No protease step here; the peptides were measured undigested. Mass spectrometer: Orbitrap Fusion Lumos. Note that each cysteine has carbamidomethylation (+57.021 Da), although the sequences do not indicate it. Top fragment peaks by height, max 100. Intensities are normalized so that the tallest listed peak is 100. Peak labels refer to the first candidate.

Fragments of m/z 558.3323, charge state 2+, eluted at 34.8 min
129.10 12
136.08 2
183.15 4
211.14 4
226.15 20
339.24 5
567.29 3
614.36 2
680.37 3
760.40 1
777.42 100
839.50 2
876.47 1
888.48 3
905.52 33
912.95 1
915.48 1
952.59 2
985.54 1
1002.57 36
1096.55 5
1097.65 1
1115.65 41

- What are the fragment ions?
  136.08	Y immonium
183.15	a2
211.14	b2
226.15	int PK
339.24	b3
567.29	y4
680.37	y5
760.40	y6-NH3
777.42	y6
905.52	y7
985.54	y8-NH3
1002.57	y8
1115.65	parent

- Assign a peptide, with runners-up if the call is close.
  IPKPITQRY (almost certain)